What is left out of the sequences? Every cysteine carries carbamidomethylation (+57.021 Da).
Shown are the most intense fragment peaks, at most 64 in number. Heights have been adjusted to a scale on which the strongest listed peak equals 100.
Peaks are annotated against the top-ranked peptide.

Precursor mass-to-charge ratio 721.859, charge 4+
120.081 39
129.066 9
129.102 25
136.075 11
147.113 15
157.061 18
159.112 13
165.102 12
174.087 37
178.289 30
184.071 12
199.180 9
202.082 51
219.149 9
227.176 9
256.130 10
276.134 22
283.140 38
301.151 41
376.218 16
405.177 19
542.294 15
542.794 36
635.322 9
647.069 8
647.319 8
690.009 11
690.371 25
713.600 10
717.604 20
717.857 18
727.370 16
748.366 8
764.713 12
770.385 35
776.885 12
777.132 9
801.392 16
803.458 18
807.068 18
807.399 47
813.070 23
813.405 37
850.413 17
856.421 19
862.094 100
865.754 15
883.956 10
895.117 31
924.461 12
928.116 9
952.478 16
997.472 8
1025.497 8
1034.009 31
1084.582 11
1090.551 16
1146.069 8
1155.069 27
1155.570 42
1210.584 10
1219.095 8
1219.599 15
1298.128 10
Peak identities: 862.094 (y20+++) | 202.082 (b2) | 1155.570 (y18++ isotope) | 301.151 (b3) | 120.081 (imm. F) | 283.140 (b3-H2O) | 174.087 (a2) | 813.405 (y19+++ isotope) | 770.385 (y18+++) | 895.117 (y21+++) | 1034.009 (y16++) | 1155.069 (y18++) | 690.371 (y6) | 129.102 (y1-H2O) | 813.070 (y19+++) | 276.134 (internal FQ) | 717.604 (p-NH3++++) | 405.177 (internal FQE) | 717.857 (p-NH3++++ isotope) | 803.458 (y7) | 376.218 (y3) | 1090.551 (y17++) | 727.370 (y17+++) | 952.478 (y15++) | 147.113 (y1) | 1219.599 (y19++ isotope) | 184.071 (b2-H2O) | 136.075 (imm. Y) | 883.956 (y14++) | 1210.584 (y19-NH3++) | 635.322 (y15+++) | 1146.069 (y18-H2O++) | 1025.497 (y16-NH3++) | 1219.095 (y19++)
Leading candidate: NSVFQEIYHEREEYEKLNSLTQK
Probability: 99%
Not ruled out: n/a
Formula: C127H194N34O43
Explained intensity: 66%
Bond coverage: 12 of 22
Protein: Serine/threonine-protein kinase 31 (Stk31, Q99MW1)
Protein's organism: Mus musculus

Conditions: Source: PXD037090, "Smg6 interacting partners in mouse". The biological material was derived from Mus musculus. The study asks how the NMD endonuclease SMG6 acts in male germ cells and whether it links to the chromatoid body and the piRNA pathway. Testis lysates from adult mice were immunoprecipitated with anti-SMG6, anti-SMG7 or rabbit IgG control, and the bound proteins were identified by mass spectrometry. Adult mouse testis lysate in nondenaturing buffer; IP with anti-SMG6, anti-SMG7 or rabbit IgG on Dynabeads Protein G; washed; nanoLC (C18, 30 min gradient) Orbitrap MS with HCD data-dependent acquisition. Sample details: material: chromatoid body from testis; genotype: control (Smg6 floxed, Ngn3-Cre negative); extract: DDX4 immunoprecipitation (chromatoid body isolation). The digesting enzyme was trypsin. Instrument = LTQ Orbitrap Elite; fragmentation = HCD.